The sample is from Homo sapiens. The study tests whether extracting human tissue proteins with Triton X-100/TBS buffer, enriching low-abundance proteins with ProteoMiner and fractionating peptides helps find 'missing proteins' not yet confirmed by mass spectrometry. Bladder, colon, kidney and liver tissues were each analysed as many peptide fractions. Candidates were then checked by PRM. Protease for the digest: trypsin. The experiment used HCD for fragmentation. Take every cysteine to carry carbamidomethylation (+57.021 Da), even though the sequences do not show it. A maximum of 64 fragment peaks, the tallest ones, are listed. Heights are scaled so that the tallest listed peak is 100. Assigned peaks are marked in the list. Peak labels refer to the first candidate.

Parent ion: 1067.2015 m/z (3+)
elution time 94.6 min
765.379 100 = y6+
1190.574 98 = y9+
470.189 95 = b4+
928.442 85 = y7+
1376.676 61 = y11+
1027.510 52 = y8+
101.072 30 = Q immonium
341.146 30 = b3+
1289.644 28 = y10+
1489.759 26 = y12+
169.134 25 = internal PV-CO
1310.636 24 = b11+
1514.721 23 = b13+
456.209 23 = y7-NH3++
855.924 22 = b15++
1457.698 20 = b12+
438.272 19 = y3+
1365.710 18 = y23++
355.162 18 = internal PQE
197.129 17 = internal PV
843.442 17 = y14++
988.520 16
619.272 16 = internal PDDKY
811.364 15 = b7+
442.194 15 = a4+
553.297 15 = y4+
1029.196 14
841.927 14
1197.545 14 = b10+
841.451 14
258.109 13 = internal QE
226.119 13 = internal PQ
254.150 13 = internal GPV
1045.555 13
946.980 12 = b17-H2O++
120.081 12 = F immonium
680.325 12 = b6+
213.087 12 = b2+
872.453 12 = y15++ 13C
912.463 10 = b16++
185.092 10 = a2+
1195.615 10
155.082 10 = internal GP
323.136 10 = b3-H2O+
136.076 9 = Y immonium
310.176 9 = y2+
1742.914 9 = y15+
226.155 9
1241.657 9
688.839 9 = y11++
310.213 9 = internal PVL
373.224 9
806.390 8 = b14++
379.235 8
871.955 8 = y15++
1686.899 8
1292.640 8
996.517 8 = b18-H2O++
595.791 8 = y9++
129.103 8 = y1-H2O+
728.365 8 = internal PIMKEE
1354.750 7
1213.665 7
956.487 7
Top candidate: DPQEPIMKEEIFGPVLSVYVYPDDKYK, probability 99%
Modified residues: none; Precursor mass error: -0.3 ppm; Bonds covered: 20 of 26; Source protein: Delta-1-pyrroline-5-carboxylate dehydrogenase, mitochondrial (ALDH4A1, P30038); Residues: 438-464; Measured neutral mass: 3198.583 Da; Residues whose order the peaks leave open: D1-P2, P5-I6, K8-E10, P22-D23, Y26-K27